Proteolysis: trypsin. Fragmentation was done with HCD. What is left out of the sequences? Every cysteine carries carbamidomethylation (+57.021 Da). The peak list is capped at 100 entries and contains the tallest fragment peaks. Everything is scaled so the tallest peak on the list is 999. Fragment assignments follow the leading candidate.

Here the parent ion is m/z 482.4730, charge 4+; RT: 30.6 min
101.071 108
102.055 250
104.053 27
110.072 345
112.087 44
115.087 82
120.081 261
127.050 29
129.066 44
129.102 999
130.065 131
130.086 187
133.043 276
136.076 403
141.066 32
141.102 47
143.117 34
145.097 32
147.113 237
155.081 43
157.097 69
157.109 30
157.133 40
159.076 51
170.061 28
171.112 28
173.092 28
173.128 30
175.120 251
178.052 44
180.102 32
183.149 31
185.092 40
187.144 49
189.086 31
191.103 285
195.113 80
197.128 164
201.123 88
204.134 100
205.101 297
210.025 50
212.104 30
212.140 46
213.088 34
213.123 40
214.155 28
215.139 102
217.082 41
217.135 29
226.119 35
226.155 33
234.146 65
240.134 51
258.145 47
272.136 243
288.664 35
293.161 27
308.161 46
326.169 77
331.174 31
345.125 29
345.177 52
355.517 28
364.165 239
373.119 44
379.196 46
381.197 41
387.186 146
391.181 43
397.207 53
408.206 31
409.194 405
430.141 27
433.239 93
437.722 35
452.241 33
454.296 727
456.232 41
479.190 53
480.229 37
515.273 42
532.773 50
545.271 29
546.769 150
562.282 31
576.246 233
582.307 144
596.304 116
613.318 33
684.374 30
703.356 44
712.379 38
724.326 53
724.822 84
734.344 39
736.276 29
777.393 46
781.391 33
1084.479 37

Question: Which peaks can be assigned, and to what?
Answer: imm(H) = 110.072 | imm(R-17) = 112.087 | imm(F) = 120.081 | y1-18 = 129.102 | y1-17 = 130.086 | imm(C(cam)) = 133.043 | y1 = 147.113 | y2 = 204.134 | b3^2+ = 205.101 | b2 = 272.136 | y3 = 364.165 | CPD internal = 373.119 | a3 = 381.197 | b3-18 = 391.181 | b3 = 409.194 | PDCG internal = 430.141 | y4 = 479.190 | b4 = 480.229 | b9^2+ = 546.769 | y5 = 576.246 | b10^2+ = 596.304 | PDRPFV internal = 712.379 | y12^2+ = 724.326 | y12^2+ isotope = 724.822 | y6 = 736.276

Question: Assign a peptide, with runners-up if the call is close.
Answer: RDHAPDRPFVCPDCGK 0.99

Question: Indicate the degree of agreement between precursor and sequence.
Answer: Error in ppm: +0.2 (calculated m/z 482.4729).

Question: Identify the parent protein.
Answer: DNA-binding protein REPIN1 (REPIN1, Q9BWE0), residues 451 to 466.

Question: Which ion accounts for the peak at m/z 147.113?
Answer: m/z 147.113 is identified as y1, representing the last residue (K), charge 1+.